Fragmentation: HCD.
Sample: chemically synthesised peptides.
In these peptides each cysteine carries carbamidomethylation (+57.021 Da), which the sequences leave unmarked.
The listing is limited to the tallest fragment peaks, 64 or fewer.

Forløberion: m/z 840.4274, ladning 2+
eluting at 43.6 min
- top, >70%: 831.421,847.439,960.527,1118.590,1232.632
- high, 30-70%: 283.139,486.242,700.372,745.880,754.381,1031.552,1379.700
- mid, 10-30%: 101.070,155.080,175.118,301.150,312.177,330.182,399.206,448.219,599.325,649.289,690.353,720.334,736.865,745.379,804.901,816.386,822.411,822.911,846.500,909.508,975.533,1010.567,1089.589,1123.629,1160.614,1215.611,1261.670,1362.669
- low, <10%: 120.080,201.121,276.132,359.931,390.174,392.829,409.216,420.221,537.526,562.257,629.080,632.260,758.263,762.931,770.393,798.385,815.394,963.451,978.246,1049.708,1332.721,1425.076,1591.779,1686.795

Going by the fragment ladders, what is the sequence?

For the precursor at m/z 840.4274 in charge state 2+, the neutral mass is 1678.840 Da.

We read the y series from the C-terminus, starting from water plus a proton (19.018):
y1 175.118: +156.100 = R
y2 312.177: +137.059 = H
y3 399.206: +87.029 = S
y4 486.242: +87.036 = S
y5 599.325: +113.083 = L/I
y6 700.372: +101.047 = T
y7 847.439: +147.067 = F
y8 960.527: +113.088 = L/I
y9 1031.552: +71.025 = A
y10 1118.590: +87.038 = S
y11 1232.632: +114.042 = N
y12 1379.700: +147.068 = F
Taking the last y ion from MH+ leaves 300.15 = a gap of unknown composition

We read the b series from the N-terminus, starting from a proton (1.007):
b ion 301.150: +300.143 = a gap of unknown composition
b ion 448.219: +147.069 = F
b ion 562.257: +114.038 = N
b ion 649.289: +87.032 = S
b ion 720.334: +71.045 = A

Together the steps give <gap 300.143>FNSALFTLSSHR, with each open stretch written as its mass. I and L are not distinguished.

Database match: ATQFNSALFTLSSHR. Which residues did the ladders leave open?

The gap of 300.143 is ATQ, calculated 300.143.
Calculated mass 1678.843 Da; observed 1678.840 Da.

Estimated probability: 0.99
Marked peaks:
101.070 → immonium Q
120.080 → immonium F
155.080 → b2-H2O+
175.118 → y1+
201.121 → int(LS)
276.132 → int(QF)
283.139 → b3-H2O+
301.150 → b3+
312.177 → y2+
390.174 → int(QFN)
399.206 → y3+
420.221 → a4+
448.219 → b4+
486.242 → y4+
562.257 → b5+
599.325 → y5+
632.260 → b6-NH3+
649.289 → b6+
690.353 → y12++
700.372 → y6+
720.334 → b7+
745.379 → y13-H2O++
745.880 → y13-NH3++
754.381 → y13++
804.901 → y14++
815.394 → b8-H2O+
816.386 → b8-NH3+
831.421 → p-H2O++
847.439 → y7+
960.527 → y8+
963.451 → b9-NH3+
1031.552 → y9+
1118.590 → y10+
1215.611 → y11-NH3+
1232.632 → y11+
1362.669 → y12-NH3+
1379.700 → y12+
1591.779 → y14-NH3+